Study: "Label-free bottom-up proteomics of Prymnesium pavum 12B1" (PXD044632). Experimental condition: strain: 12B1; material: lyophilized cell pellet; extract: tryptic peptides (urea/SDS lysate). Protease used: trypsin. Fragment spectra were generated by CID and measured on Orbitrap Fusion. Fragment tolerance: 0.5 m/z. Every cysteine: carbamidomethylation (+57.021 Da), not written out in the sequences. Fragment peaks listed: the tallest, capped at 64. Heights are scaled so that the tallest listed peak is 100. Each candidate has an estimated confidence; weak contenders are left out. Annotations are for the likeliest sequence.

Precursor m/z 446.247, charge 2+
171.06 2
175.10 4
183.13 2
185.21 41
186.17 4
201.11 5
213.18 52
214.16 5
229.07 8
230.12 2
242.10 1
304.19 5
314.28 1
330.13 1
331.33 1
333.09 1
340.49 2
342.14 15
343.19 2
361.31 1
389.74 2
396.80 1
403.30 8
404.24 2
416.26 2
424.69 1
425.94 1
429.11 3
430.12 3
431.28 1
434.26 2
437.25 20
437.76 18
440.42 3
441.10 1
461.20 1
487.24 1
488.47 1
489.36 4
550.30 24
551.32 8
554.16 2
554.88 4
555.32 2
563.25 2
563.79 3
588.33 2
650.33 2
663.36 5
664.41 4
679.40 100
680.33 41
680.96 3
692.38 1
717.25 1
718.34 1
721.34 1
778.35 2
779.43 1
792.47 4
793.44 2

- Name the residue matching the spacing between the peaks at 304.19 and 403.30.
  The interval measures 99.11 and matches valine (V), residue mass 99.07.

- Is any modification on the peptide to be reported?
  No modification to report.

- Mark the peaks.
  y1: 175.10
y2: 304.19
y3: 403.30
y4: 550.30
y5: 679.40
y6: 792.47
b2: 213.18
b3: 342.14
b4: 489.36
b5: 588.33
a2: 185.21
precursor-H2O++: 437.25
y3 iso1: 404.24
y4 iso1: 551.32
y5 iso1: 680.33
y6 iso1: 793.44

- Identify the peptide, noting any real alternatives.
  1. VLEFVER (95%)

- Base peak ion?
  The peak at m/z 679.40 is y5: the last 5 residues (EFVER), charge 1+.

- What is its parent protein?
  DUF4336 domain-containing protein (AB1Y20_022157, A0AB34JFI4), residues 396 to 402; number of other genes with the same peptide: 1.